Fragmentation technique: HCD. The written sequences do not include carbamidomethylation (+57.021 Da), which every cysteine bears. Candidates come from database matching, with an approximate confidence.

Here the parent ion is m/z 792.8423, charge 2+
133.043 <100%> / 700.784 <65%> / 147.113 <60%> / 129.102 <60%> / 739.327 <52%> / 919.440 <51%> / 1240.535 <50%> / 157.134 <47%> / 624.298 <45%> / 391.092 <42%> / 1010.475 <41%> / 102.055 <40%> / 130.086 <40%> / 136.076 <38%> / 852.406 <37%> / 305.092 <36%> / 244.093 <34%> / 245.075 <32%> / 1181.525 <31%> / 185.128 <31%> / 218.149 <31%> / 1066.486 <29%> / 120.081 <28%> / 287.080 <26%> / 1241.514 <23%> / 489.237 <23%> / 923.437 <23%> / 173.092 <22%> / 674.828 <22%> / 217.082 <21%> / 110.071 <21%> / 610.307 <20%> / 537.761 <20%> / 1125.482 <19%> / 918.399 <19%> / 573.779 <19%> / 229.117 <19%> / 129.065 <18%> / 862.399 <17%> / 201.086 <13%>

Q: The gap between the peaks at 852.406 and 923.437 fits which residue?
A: With a residue mass of 71.037, alanine (A) matches the gap of 71.031.

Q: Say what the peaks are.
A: 147.11 = y1, 218.15 = y2, 624.30 = y5, 739.33 = y6, 852.41 = y7, 923.44 = y8, 1010.48 = y9, 1240.54 = y11, 700.78 = y12++, 185.13 = b2, 129.10 = y1-H2O, 130.09 = y1-NH3, 157.13 = a2, 173.09 = EA-CO internal, 201.09 = EA internal, 229.12 = LD internal, 244.09 = NE internal, 391.09 = CN[Deamidated]D internal, 102.06 = imm E, 133.04 = imm C(cam), 136.08 = imm Y

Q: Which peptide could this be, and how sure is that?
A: ALCN[Deamidated]DSALDYNEAK
Probability: 90%

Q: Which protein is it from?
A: Sarcoplasmic/endoplasmic reticulum calcium ATPase 2 (ATP2A2, P16615), residues 418 to 431 (shared; other genes: 1).